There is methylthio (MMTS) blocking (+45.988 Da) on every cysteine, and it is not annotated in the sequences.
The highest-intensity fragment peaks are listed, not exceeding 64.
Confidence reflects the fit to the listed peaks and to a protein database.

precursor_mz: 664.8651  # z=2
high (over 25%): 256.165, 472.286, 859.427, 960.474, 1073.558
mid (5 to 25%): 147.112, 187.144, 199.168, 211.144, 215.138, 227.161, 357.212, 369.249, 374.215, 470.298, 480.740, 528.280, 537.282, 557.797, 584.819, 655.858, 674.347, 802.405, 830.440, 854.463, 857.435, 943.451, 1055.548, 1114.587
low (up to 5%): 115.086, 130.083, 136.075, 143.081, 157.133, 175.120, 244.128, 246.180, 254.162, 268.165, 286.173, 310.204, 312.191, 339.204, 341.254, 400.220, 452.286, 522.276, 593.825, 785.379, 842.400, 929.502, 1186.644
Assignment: AAILTGQGNEQVK [99%]
Chemical formula: C56H97N17O20
Monoisotopic mass: 1327.7096 Da
Error: +4.6 ppm
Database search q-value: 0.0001
Neutral mass: 1327.716 Da
Residues the ladder does not order: G8-Q11
Peaks accounted for:
147.112  y1+
246.180  y2+
674.347  y6+
802.405  y7+
859.427  y8+
960.474  y9+
480.740  y9++
1073.558  y10+
537.282  y10++
1186.644  y11+
593.825  y11++
143.081  b2+
256.165  b3+
369.249  b4+
470.298  b5+
357.212  y3-NH3+
785.379  y7-NH3+
842.400  y8-NH3+
943.451  y9-NH3+
1055.548  y10-H2O+
528.280  y10-H2O++
584.819  y11-H2O++
452.286  b5-H2O+
115.086  a2+
341.254  a4+
655.858  parent-H2O++
187.144  internal LT-CO
215.138  internal LT
400.220  internal LTGQ

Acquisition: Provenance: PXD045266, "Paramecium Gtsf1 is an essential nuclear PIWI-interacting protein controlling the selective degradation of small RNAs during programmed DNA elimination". Material from Paramecium triaurelia was analysed. The study asks how germline-specific scnRNAs are selected during programmed DNA elimination in Paramecium and identifies Gtsf1 as a Ptiwi09 partner. For the proteomics, 3xFLAG-Ptiwi09-expressing cells and non-transformed control cells near the onset of autogamy were used for anti-FLAG immunoprecipitation. Co-purified proteins were compared by label-free MS: four Ptiwi09 IP replicates against two control IP replicates. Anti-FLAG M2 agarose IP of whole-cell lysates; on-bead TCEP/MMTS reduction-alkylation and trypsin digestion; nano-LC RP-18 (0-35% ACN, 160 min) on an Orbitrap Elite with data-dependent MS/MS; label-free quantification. Sample conditions: strain: 51; material: whole cells; time: about 1.5 h before onset of autogamy; extract: anti-FLAG immunoprecipitation. enzyme=trypsin. The instrument in this experiment was LTQ Orbitrap Elite.